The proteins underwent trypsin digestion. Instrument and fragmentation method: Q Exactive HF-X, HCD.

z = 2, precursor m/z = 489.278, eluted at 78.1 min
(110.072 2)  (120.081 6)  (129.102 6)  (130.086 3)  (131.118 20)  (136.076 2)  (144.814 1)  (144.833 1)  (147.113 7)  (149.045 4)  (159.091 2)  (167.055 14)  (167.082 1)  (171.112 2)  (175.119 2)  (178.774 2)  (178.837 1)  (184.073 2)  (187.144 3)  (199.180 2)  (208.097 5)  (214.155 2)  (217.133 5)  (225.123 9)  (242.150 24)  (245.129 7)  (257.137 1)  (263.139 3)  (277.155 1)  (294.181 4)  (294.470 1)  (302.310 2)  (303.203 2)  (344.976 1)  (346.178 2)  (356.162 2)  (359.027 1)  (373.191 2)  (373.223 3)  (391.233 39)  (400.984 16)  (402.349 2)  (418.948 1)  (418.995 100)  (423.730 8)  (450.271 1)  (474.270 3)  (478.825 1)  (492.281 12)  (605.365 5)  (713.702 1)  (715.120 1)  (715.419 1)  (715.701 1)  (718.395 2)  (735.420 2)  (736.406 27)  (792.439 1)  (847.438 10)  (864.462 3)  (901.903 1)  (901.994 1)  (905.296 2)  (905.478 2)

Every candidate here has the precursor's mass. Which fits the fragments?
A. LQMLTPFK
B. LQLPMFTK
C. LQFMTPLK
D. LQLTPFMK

Candidate A.

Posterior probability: 99%
Peak identities: imm F at 120.081; y1-18 at 129.102; y1-17 at 130.086; y1 at 147.113; a2 at 214.155; int(PF-28) at 217.133; b2-17 at 225.123; b2 at 242.150; int(PF) at 245.129; y2-17 at 277.155; y2 at 294.181; int(MLT) at 346.178; b3-17 at 356.162; b3 at 373.191; y3-18 at 373.223; y3 at 391.233; y7-18(2+) at 423.730; y4-18 at 474.270; y4 at 492.281; y5 at 605.365; y6-18 at 718.395; y6 at 736.406; y7-17 at 847.438; y7 at 864.462